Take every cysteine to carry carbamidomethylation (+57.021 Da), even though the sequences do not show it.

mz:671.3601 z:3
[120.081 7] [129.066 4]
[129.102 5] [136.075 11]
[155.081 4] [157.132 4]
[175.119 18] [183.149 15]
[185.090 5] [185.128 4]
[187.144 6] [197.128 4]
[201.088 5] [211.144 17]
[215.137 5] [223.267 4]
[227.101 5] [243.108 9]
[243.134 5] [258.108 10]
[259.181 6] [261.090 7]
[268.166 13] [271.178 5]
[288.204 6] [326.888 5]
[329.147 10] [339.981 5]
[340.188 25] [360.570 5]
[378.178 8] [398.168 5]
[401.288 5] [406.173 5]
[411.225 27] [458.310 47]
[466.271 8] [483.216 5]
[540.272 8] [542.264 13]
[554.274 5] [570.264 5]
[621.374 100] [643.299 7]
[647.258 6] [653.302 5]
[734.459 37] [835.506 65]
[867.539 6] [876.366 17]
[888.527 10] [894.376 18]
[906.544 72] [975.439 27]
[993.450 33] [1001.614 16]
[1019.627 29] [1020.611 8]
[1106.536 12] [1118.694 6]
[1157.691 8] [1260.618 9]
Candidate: GAGGYGMAATGVIATLYGLLR
Certainty: 99%
Modified residues: none
Precursor mass error: +1.2 ppm
Bonds covered: 13 of 20
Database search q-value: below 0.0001
Protein match: Transmembrane protein (TGME49_258870, S8F787)
Residues: 851-871
Precursor neutral mass: 2011.058 Da
What each peak is:
| m/z | ion |
|---|---|
| 129.066 | b2 |
| 136.075 | immonium Y |
| 157.132 | IA-CO internal |
| 175.119 | y1 |
| 185.128 | IA internal |
| 243.108 | b4 |
| 271.178 | y2-NH3 |
| 288.204 | y2 |
| 378.178 | a5 |
| 401.288 | y3 |
| 406.173 | b5 |
| 458.310 | y4 |
| 621.374 | y5 |
| 647.258 | b8-H2O |
| 734.459 | y6 |
| 835.506 | y7 |
| 876.366 | b11-H2O |
| 888.527 | y8-H2O |
| 894.376 | b11 |
| 906.544 | y8 |
| 975.439 | b12-H2O |
| 993.450 | b12 |
| 1001.614 | y9-H2O |
| 1019.627 | y9 |
| 1106.536 | b13 |
| 1118.694 | y10 |
| 1260.618 | b15-H2O |

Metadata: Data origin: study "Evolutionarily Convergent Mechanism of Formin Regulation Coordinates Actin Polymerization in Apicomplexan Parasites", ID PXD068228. The sample was prepared from Toxoplasma gondii ME49. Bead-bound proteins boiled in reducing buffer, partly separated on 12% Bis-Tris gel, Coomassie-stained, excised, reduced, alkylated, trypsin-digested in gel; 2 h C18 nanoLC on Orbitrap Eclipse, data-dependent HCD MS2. The sample: strain: ME49; extract: in-gel tryptic digest. Proteolysis was carried out with trypsin. The peptides were measured on Orbitrap Eclipse.